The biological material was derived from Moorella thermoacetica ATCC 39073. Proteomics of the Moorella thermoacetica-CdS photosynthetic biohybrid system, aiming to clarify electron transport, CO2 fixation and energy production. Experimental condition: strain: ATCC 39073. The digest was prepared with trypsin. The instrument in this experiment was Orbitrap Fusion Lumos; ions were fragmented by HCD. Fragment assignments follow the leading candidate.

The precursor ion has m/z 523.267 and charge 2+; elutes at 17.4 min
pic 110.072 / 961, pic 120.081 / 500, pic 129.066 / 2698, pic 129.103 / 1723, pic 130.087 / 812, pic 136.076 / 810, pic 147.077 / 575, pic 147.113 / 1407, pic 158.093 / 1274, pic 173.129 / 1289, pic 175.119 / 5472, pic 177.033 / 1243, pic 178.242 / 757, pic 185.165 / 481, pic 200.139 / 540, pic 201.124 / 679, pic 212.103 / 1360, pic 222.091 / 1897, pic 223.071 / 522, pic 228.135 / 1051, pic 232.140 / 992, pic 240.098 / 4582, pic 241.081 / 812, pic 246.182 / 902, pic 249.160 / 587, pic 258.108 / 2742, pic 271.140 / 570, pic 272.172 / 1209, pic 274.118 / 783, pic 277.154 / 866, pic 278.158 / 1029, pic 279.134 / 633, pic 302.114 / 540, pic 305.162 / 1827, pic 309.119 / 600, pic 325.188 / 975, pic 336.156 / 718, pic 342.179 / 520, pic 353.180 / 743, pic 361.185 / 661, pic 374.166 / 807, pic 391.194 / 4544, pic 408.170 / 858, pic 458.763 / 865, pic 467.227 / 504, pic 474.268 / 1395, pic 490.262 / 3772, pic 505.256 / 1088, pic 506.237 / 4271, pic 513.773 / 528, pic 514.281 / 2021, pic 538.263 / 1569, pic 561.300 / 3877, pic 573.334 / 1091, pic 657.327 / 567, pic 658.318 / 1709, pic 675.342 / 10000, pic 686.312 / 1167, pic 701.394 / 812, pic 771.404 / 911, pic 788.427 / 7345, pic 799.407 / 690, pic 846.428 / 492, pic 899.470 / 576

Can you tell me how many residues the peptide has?
It contains 9 residues.

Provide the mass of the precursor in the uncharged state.
Subtract 1.00728 from the m/z and multiply the result by 2: 1044.519 Da.

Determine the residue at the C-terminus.
Arginine, i.e. R.

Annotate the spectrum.
ion	m/z
y1-NH3	158.093
y1	175.119
int IN-CO	200.139
int IN	228.135
b2-H2O	240.098
b2-NH3	241.081
b2	258.108
b3-H2O	353.180
y3-NH3	374.166
y3	391.194
b4-H2O	467.227
y4	490.262
b5-H2O	538.263
y5	561.300
y6-H2O	657.327
y6-NH3	658.318
y6	675.342
y7-NH3	771.404
y7	788.427

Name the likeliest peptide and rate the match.
1) EQINAVSER (very high)
Further peaks fit a co-eluting peptide: QSQQVLEGR [z=2] - y2 232.140, y3 361.185, y4 474.268, y5 573.334, y6 701.394